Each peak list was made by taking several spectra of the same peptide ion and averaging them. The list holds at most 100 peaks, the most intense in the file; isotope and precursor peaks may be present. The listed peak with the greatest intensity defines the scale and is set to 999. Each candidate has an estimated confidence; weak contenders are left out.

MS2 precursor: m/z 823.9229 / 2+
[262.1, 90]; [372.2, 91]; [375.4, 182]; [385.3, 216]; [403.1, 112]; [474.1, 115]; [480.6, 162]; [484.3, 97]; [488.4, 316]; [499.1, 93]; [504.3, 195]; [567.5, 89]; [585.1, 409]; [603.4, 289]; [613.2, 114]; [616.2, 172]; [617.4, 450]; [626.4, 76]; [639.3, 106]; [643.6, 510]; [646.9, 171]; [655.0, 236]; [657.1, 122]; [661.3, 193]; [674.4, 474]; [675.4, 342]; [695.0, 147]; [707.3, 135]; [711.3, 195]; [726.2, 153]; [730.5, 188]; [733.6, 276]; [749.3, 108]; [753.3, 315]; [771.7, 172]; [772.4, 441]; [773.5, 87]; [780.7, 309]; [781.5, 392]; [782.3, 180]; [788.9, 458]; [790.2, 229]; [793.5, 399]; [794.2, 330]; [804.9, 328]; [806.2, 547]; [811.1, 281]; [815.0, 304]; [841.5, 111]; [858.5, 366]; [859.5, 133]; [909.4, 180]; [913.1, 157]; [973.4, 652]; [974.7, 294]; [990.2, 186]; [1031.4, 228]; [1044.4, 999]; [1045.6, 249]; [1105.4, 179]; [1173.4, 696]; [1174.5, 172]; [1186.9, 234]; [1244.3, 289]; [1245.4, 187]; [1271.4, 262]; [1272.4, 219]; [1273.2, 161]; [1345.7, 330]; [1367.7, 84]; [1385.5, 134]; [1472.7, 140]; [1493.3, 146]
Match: PGFTAEADQLELLSR
Posterior probability: 0.99
Chemical formula: C72H115N19O25 | Intensity explained: 37% | Cleavages seen: 12 of 14 | Protein match: Probable ketoamine kinase YniA (yniA, P77739) | Location: 53-67 | Taxon: Escherichia coli
Labelled peaks: y_2 262.1 | y_3 375.4 | b_4-H2O 385.3 | b_4 403.1 | b_5 474.1 | y_4 488.4 | b_6 603.4 | y_5 617.4 | b_7 674.4 | y_6 730.5 | precursor-H2O++ 815.0 | y_7-NH3 841.5 | y_7 858.5 | y_7 iso1 859.5 | y_8 973.4 | y_9 1044.4 | y_9 iso1 1045.6 | y_10 1173.4 | y_10 iso1 1174.5 | y_12 1345.7 | b_13-H2O 1367.7 | b_13 1385.5 | b_14 1472.7

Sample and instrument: Sample organism: Escherichia coli. MS2 fragmentation method: CID. Low-resolution MS/MS; allow 0.5 m/z on fragment masses.